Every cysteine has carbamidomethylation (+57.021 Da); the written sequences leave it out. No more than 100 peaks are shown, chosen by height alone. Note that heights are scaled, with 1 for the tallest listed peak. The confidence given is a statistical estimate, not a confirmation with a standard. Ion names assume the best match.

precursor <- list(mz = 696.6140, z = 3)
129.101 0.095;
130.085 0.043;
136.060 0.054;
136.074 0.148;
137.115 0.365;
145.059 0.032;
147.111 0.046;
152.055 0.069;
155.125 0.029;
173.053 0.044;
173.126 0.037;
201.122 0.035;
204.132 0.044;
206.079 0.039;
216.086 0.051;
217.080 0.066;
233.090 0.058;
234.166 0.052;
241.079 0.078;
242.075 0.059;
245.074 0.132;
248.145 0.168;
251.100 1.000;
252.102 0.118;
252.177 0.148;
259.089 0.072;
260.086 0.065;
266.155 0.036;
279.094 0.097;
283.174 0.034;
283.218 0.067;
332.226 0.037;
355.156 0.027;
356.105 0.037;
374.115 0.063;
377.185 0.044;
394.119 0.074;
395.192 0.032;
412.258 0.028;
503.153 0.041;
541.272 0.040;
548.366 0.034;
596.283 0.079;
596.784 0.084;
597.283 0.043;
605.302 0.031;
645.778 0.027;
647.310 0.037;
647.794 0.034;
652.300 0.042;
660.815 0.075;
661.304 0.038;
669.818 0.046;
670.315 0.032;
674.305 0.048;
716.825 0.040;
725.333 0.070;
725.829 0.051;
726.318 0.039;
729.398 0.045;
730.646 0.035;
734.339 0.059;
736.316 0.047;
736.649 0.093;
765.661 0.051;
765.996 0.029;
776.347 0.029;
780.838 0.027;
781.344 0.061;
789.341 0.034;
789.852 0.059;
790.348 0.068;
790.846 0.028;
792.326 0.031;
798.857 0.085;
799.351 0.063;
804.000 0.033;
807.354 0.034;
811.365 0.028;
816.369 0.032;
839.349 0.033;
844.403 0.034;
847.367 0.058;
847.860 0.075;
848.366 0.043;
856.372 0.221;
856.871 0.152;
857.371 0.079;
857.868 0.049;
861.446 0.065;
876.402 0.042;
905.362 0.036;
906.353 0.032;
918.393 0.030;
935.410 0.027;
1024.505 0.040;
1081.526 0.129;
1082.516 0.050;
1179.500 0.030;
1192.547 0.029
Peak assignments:
129.10,y1-H2O
130.09,y1-NH3
136.07,imm. Y
147.11,y1
251.10,a2
252.10,a2 isotope
279.09,b2
283.22,y2
356.11,internal DEE-H2O
374.12,internal DEE
377.19,internal EK[Label:13C(6)15N(2)]E-H2O
394.12,b3
395.19,internal EK[Label:13C(6)15N(2)]E
412.26,y3
503.15,internal DEEE
541.27,y9-H3PO4++
548.37,y4
605.30,y10-H3PO4++
645.78,y10-NH3++
669.82,y11-H3PO4++
670.32,y11-H3PO4++ isotope
734.34,y12-H3PO4++
798.86,y13-H3PO4++
799.35,y13-H3PO4++ isotope
844.40,y6
856.37,y14-H3PO4++
856.87,y14-H3PO4++ isotope
857.37,y14-H3PO4++ 2nd isotope
857.87,y14-H3PO4++ 3rd isotope
861.45,y7-H3PO4
905.36,y14++
1024.51,y8-H3PO4
1081.53,y9-H3PO4
1082.52,y9-H3PO4 isotope
1179.50,y9
Putative peptide: DYDEEEQGYDS[Phospho]EK[Label:13C(6)15N(2)]EK[Label:13C(6)15N(2)]K
Posterior probability: 99%
Formula: C71[13C]12H123N16[15N]4O40P
Monoisotopic mass: 2086.8227 Da
Matched intensity: 47%
From protein: Serine/arginine-rich splicing factor 11 (SRSF11, Q05519)
Organism: Homo sapiens
Precursor neutral mass: 2086.820 Da

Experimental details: Sample from Homo sapiens. Spectrometer: Orbitrap Fusion.